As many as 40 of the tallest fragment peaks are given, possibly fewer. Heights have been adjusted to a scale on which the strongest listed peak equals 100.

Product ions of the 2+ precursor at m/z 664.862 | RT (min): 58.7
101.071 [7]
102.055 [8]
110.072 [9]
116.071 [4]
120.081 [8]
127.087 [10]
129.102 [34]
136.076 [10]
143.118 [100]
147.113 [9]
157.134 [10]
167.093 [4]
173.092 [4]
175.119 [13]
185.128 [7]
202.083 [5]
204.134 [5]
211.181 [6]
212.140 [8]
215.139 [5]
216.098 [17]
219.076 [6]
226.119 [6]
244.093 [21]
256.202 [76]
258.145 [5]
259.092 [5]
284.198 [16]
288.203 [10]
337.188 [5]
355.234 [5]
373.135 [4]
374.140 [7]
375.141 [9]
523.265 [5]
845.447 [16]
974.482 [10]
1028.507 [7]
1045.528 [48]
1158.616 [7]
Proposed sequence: [Carbamidomethyl]-LIAEGNKEELR (65%)
Precursor neutral mass: 1327.709 Da
Fragment annotation:
ion	m/z
imm E	102.055
a1	143.118
internal-IA-CO	157.134
y1	175.119
internal-IA	185.128
a2	256.202
internal-KE	258.145
internal-EE	259.092
b2	284.198
y2	288.203
b3	355.234
y9++	523.265
y7	845.447
y8	974.482
y9-NH3	1028.507
y9	1045.528
y10	1158.616

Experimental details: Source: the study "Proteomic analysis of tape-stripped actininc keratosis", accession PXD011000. The biological material was derived from Homo sapiens. The study evaluates tape stripping of the stratum corneum as a non-invasive way to profile the skin proteome in actinic keratosis. Tape strips from lesional and normal skin of five patients were analysed by label-free LC-MS/MS, each in two technical replicate injections. Conditions of this sample: material: skin stratum corneum (tape strip); clinical group: actinic keratosis lesion. Protease for the digest: trypsin. Acquired on Q Exactive with HCD.